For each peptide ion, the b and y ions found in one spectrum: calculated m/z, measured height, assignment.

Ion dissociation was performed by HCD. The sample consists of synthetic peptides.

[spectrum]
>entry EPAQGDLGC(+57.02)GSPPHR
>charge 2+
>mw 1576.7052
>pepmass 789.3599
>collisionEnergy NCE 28
| Ion m/z | height | Ion |
| ----- | ----- | ----- |
| 175.119 | 17 | y1 |
| 227.103 | 2 | b2 |
| 312.178 | 3 | y2 |
| 409.231 | 15 | y3 |
| 426.198 | 7 | b4 |
| 506.283 | 100 | y4 |
| 576.764 | 5 | y11(2+) |
| 593.315 | 8 | y5 |
| 598.247 | 2 | b6 |
| 640.794 | 14 | y12(2+) |
| 650.337 | 23 | y6 |
| 676.312 | 22 | y13(2+) |
| 711.331 | 6 | b7 |
| 724.839 | 29 | y14(2+) |
| 810.368 | 19 | y7 |
| 867.389 | 70 | y8 |
| 928.383 | 2 | b9 |
| 980.473 | 35 | y9 |
| 1072.436 | 7 | b11 |
| 1095.500 | 14 | y10 |
| 1152.521 | 50 | y11 |
| 1280.580 | 10 | y12 |
| 1351.617 | 7 | y13 |
| 1403.601 | 2 | b14 |

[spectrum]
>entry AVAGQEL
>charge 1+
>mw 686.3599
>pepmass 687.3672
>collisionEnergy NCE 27
| Ion m/z | height | Ion |
| ----- | ----- | ----- |
| 132.102 | 22 | y1 |
| 171.113 | 44 | b2 |
| 242.150 | 47 | b3 |
| 261.145 | 54 | y2 |
| 299.171 | 29 | b4 |
| 389.203 | 41 | y3 |
| 427.230 | 96 | b5 |
| 446.225 | 37 | y4 |
| 517.262 | 97 | y5 |
| 556.273 | 100 | b6 |

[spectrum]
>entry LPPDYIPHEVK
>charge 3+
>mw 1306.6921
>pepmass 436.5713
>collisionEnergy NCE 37
| Ion m/z | height | Ion |
| ----- | ----- | ----- |
| 147.113 | 27 | y1 |
| 211.144 | 13 | b2 |
| 246.181 | 19 | y2 |
| 256.645 | 2 | y4(2+) |
| 305.171 | 9 | y5(2+) |
| 375.224 | 19 | y3 |
| 423.224 | 2 | b4 |
| 512.283 | 24 | y4 |
| 549.285 | 4 | y9(2+) |
| 586.287 | 20 | b5 |
| 597.811 | 2 | y10(2+) |
| 609.336 | 100 | y5 |
| 722.420 | 6 | y6 |
| 885.483 | 6 | y7 |
| 1000.510 | 12 | y8 |

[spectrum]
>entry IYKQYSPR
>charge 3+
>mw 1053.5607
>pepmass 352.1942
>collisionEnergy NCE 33
| Ion m/z | height | Ion |
| ----- | ----- | ----- |
| 136.589 | 1 | y2(2+) |
| 175.119 | 52 | y1 |
| 272.172 | 26 | y2 |
| 359.204 | 21 | y3 |
| 389.714 | 11 | y6(2+) |
| 471.246 | 1 | y7(2+) |
| 522.267 | 50 | y4 |
| 650.326 | 100 | y5 |
| 778.421 | 9 | y6 |

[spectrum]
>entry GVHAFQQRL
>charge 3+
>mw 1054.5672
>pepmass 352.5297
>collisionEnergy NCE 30
| Ion m/z | height | Ion |
| ----- | ----- | ----- |
| 132.102 | 29 | y1 |
| 157.097 | 4 | b2 |
| 256.634 | 4 | b5(2+) |
| 288.203 | 31 | y2 |
| 294.156 | 64 | b3 |
| 365.193 | 61 | b4 |
| 416.262 | 100 | y3 |
| 450.246 | 3 | y7(2+) |
| 512.262 | 18 | b5 |
| 544.320 | 22 | y4 |
| 640.320 | 4 | b6 |
| 691.389 | 4 | y5 |
| 762.426 | 4 | y6 |